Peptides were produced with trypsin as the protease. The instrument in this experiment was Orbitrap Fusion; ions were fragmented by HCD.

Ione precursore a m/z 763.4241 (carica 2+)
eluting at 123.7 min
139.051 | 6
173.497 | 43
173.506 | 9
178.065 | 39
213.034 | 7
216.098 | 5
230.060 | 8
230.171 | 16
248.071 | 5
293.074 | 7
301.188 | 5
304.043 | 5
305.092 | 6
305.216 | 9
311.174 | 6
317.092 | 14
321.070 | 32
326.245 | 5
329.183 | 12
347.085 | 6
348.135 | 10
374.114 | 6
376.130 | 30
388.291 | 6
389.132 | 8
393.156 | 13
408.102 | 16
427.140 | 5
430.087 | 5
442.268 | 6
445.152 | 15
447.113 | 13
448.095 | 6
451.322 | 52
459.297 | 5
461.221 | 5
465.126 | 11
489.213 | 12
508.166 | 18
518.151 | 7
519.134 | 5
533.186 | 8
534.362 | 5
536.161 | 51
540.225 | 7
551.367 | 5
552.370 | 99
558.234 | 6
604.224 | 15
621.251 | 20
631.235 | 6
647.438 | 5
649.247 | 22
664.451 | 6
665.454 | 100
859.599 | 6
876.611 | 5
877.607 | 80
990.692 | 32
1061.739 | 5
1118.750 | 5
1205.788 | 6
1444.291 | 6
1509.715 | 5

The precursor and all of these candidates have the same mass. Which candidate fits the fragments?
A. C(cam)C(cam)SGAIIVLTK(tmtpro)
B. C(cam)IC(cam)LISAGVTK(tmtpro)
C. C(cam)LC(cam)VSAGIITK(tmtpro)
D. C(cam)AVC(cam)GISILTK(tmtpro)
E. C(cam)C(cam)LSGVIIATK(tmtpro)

Answer: A (C(cam)C(cam)SGAIIVLTK(tmtpro)).

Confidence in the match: very strong
Assignments: 216.098 internal SGA | 230.060 internal C(cam)S-H2O | 248.071 internal C(cam)S | 293.074 a2 | 305.092 internal C(cam)SG | 305.216 intact tag | 321.070 b2 | 326.245 internal IIV | 329.183 internal SGAI | 376.130 internal C(cam)SGA | 408.102 b3 | 447.113 b4-H2O | 451.322 y1 | 465.126 b4 | 508.166 a5 | 518.151 b5-H2O | 534.362 y2-H2O | 536.161 b5 | 551.367 y8-NH3 2+ | 552.370 y2 | 621.251 a6 | 631.235 b6-H2O | 647.438 y3-H2O | 649.247 b6 | 665.454 y3 | 859.599 y5-H2O | 877.607 y5 | 990.692 y6 | 1061.739 y7 | 1118.750 y8 | 1205.788 y9